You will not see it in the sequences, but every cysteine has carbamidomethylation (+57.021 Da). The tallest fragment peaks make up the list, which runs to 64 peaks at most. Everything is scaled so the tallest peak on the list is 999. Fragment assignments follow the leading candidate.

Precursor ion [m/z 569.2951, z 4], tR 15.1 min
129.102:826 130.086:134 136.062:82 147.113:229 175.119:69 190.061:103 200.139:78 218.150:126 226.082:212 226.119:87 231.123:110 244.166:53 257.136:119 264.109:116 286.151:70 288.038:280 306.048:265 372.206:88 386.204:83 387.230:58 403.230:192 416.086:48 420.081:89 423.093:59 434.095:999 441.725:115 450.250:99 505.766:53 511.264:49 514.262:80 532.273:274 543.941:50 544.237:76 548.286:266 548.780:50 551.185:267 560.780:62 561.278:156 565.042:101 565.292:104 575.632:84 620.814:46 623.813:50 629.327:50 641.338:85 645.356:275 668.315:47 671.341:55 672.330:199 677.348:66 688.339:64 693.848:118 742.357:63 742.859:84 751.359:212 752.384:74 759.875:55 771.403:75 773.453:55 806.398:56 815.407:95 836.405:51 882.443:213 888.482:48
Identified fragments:
| m/z | ion |
|---|---|
| 147.113 | y1 +K |
| 218.150 | y2 +A |
| 403.230 | y5 +GGA |
| 532.273 | y6 +E |
| 645.356 | y7 +L |
| 773.453 | y8 +K |
| 387.230 | y8²⁺ |
| 888.482 | y9 +D |
| 623.813 | y12²⁺ +TQE |
| 688.339 | y13²⁺ +E |
| 752.384 | y14²⁺ +K |
| 286.151 | b2 +ER |
| 544.237 | b4 +EE |
| 672.330 | b5 +K |
| 771.403 | b6 +V |
| 386.204 | b6²⁺ |
| 450.250 | b7²⁺ +K |
| 565.292 | b9²⁺ +ET |
| 629.327 | b10²⁺ +Q |
| 693.848 | b11²⁺ +E |
| 751.359 | b12²⁺ +D |
| 815.407 | b13²⁺ +K |
| 543.941 | b13³⁺ |
| 129.102 | y1-H2O |
| 130.086 | y1-NH3 |
| 200.139 | y2-H2O |
| 514.262 | y6-H2O |
| 264.109 | b4-NH3²⁺ |
| 505.766 | b8-H2O²⁺ |
| 620.814 | b10-NH3²⁺ |
| 742.357 | b12-H2O²⁺ |
| 806.398 | b13-H2O²⁺ |
| 565.042 | p-NH3⁴⁺ |
| 742.859 | b12-H2O²⁺ iso1 |
Peptide: EREEKVKETQEDKLEGGAAK [high]
Modifications: none; Chemical formula: C94H160N28O37; Error: +0.6 ppm; Taxon: Homo sapiens; Observed mass: 2273.151 Da

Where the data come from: Sample organism: Homo sapiens. Sample details: clinical group: histologically normal; time: fetal; material: heart; extract: basic reversed-phase peptide fractionation; method: basic reversed-phase fractionation, LTQ Orbitrap Elite; fraction: 20. The peptides result from digestion with trypsin. Tandem mass spectra were obtained by HCD.